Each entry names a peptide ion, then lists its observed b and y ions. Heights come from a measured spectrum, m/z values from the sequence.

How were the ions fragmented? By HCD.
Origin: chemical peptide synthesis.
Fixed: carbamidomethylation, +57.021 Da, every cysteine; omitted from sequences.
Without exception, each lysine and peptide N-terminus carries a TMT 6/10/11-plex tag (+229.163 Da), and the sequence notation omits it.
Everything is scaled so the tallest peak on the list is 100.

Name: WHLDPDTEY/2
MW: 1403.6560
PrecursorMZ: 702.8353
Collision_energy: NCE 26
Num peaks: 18
182.081 3 y1
311.124 2 y2
391.213 18 b4^2
412.171 4 y3
416.250 4 b1
439.740 3 b5^2
497.253 30 b6^2
547.777 24 b7^2
553.308 13 b2
612.298 62 b8^2
624.251 29 y5
666.393 21 b3
739.278 5 y6
781.419 100 b4
878.472 1 b5
993.499 16 b6
1094.547 6 b7
1223.589 3 b8

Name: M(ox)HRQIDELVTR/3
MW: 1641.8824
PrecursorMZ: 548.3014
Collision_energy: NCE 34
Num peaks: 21
175.119 88 y1
276.167 8 y2
335.686 20 b3^2
375.235 11 y3
377.206 11 b1
399.716 7 b4^2
456.258 5 b5^2
488.319 36 y4
513.771 86 b6^2
514.265 39 b2
565.320 9 y9^2
578.293 45 b7^2
617.362 100 y5
633.849 33 y10^2
634.835 58 b8^2
670.366 5 b3
684.369 37 b9^2
732.389 33 y6
734.893 13 b10^2
845.473 14 y7
973.531 20 y8

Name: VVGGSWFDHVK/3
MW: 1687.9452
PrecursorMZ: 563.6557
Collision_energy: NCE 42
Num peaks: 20
306.705 20 y3^2
329.239 32 b1
364.219 4 y4^2
376.276 100 y1
428.307 19 b2
437.753 2 y5^2
475.344 72 y2
485.328 14 b3
530.792 1 y6^2
542.350 22 b4
607.811 3 b9^2
612.403 24 y3
629.382 52 b5
631.330 1 y9^2
680.864 1 y10^2
727.430 11 y4
815.461 12 b6
874.498 4 y5
962.530 3 b7
1077.557 15 b8

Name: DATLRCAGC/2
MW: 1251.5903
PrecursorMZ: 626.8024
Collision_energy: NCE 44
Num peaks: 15
179.048 64 y1
236.070 43 y2
307.107 7 y3
345.197 100 b1
393.737 26 b5^2
416.234 43 b2
467.138 8 y4
473.753 7 b6^2
517.282 87 b3
537.782 4 b8^2
623.239 5 y5
630.366 33 b4
736.323 6 y6
837.371 5 y7
908.408 42 y8

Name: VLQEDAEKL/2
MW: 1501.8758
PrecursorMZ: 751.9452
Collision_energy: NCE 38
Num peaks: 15
329.239 100 b1
442.323 41 b2
489.360 31 y2
570.381 19 b3
618.402 10 y3
686.398 10 b8^2
689.440 34 y4
699.424 13 b4
804.466 13 y5
814.451 31 b5
885.488 8 b6
933.509 10 y6
1014.531 11 b7
1061.568 14 y7
1174.652 21 y8